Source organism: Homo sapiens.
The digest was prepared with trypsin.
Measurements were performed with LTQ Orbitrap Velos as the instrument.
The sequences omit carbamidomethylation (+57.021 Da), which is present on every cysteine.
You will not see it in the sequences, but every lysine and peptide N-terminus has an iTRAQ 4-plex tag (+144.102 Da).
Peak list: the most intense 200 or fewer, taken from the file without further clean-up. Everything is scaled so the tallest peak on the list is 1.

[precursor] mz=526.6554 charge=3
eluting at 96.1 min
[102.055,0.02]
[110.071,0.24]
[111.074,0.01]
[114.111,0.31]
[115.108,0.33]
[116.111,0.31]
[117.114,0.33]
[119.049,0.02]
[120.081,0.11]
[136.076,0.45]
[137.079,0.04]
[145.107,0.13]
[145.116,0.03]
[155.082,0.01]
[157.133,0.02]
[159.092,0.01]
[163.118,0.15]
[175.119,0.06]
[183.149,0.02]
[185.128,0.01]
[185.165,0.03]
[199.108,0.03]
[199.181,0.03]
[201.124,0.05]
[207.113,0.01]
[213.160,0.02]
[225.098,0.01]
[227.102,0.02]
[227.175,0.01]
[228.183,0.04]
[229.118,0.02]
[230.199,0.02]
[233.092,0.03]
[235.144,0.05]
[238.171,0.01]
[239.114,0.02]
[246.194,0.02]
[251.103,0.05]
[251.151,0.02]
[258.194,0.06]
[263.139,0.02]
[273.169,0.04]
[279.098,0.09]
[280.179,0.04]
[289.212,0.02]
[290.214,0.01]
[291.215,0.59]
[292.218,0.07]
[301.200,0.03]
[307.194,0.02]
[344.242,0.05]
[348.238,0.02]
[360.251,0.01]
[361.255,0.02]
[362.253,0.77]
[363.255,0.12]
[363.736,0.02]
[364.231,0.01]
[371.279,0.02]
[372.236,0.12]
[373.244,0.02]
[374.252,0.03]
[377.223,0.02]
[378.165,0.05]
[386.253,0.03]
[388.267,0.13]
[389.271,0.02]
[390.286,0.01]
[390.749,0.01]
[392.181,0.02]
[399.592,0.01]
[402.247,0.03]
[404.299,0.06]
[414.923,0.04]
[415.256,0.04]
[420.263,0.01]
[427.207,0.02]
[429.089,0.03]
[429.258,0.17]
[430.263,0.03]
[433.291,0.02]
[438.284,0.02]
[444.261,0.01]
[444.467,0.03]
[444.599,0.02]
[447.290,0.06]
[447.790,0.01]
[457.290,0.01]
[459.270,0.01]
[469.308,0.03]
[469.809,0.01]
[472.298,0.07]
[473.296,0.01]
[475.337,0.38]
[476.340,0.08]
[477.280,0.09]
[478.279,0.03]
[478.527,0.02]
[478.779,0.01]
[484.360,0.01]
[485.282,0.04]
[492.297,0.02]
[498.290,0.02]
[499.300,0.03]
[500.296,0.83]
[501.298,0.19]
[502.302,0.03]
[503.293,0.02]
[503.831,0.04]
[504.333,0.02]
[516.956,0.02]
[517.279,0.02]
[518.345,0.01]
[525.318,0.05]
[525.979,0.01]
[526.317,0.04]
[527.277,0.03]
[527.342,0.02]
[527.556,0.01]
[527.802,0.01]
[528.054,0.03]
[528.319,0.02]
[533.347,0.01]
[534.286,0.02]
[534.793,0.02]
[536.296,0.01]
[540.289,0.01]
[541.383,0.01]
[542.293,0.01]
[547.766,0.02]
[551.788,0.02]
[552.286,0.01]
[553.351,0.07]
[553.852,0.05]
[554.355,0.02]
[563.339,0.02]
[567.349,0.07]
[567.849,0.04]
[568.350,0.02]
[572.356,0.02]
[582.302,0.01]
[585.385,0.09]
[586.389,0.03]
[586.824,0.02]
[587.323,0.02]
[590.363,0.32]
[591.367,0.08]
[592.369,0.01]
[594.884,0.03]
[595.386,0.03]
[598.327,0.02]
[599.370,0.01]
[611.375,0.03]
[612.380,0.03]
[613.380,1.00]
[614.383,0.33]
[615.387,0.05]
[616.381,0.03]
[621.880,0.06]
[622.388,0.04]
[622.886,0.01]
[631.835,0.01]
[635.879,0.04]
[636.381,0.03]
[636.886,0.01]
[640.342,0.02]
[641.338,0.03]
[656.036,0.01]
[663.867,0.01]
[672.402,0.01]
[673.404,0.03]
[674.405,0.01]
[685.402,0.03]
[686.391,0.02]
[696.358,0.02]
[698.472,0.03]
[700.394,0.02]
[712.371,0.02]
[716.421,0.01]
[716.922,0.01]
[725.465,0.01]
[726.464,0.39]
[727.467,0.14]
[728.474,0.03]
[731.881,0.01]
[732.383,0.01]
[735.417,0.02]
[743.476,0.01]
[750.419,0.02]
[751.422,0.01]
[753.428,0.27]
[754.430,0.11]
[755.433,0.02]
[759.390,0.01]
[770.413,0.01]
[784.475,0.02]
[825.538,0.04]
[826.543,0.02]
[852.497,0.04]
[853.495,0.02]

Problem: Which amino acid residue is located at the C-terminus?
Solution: K = lysine.

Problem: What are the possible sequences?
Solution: GAVGALLVYDIAK
How sure: very high

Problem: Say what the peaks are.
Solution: b6 = 613.38, b5 = 500.30, y2 = 362.25, y1 = 291.22, Imm-Y = 136.08, b7 = 726.46, y3 = 475.34, b6 iso1 = 614.38, tag reporter = 117.11, tag reporter = 115.11, y4 = 590.36, tag reporter = 114.11, tag reporter = 116.11, y5 = 753.43, b5 iso1 = 501.30, b4 = 429.26, b7 iso1 = 727.47, b3 = 372.24, y2 iso1 = 363.26, y5 iso1 = 754.43, a6 = 585.39, int YD = 279.10, y4 iso1 = 591.37, y3 iso1 = 476.34, a5 = 472.30, y1 iso1 = 292.22, int VY-CO = 235.14, b6 iso2 = 615.39, int YD-CO = 251.10, a3 = 344.24, int VYD = 378.17, int DI-CO = 201.12, y6 = 852.50, Imm-Y iso1 = 137.08, b8 = 825.54, b2 = 273.17, a7 = 698.47, a6 iso1 = 586.39, int LV-CO = 185.17, int LL-CO = 199.18, b5 iso2 = 502.30, b7 iso2 = 728.47, b4 iso1 = 430.26, int VY = 263.14, y5-H2O = 735.42, int DI = 229.12, y5 iso2 = 755.43, int LV = 213.16, b8 iso1 = 826.54, y6 iso1 = 853.50, int AL-CO = 157.13, int YDI = 392.18, y4-H2O = 572.36, y4 iso2 = 592.37, int LL = 227.18, int AL = 185.13, y3++ = 238.17

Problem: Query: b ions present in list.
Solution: b2, b3, b4, b5, b6, b7 and b8.